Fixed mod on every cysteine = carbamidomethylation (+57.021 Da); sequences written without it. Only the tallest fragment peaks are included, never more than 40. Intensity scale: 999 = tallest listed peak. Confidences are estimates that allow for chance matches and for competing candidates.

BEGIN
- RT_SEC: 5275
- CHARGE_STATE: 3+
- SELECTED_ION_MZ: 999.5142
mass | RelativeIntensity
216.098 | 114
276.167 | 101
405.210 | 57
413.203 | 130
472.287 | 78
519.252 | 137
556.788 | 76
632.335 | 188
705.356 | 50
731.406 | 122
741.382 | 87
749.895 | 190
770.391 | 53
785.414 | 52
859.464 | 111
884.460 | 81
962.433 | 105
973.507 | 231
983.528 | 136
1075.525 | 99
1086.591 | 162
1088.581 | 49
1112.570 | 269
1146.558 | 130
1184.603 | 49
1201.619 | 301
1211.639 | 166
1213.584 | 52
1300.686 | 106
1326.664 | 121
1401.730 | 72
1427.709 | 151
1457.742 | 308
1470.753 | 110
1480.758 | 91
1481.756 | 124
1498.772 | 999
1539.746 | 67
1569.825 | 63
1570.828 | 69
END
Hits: {"SQLGDRLNVEVDTAPTVDLNQVLNETR": 0.99}
Elemental formula: C125H210N38O47; Theoretical neutral mass: 2995.5211 Da; Mass error: -0.1 ppm; Taxon: Homo sapiens
Interpreted peaks:
mz,ion
216.10,b2
276.17,y2
405.21,y3
413.20,int PTVD
519.25,y4
556.79,b10++
632.34,y5
705.36,b13-H2O++
731.41,y6
741.38,y13-NH3++
749.90,y13++
785.41,y14++
859.46,y7
884.46,b8
973.51,y8
983.53,b9
1086.59,y9
1112.57,b10
1201.62,y10
1211.64,b11
1300.69,y11
1326.66,b12
1401.73,y12
1427.71,b13
1481.76,y13-NH3
1498.77,precursor++
1569.83,y14
1570.83,y14 iso1

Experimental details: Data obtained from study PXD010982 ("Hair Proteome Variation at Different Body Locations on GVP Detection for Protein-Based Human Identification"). The sample analysed here came from Homo sapiens. The sample: material: hair. Cleavage enzyme: trypsin. Measured on Q Exactive (HCD).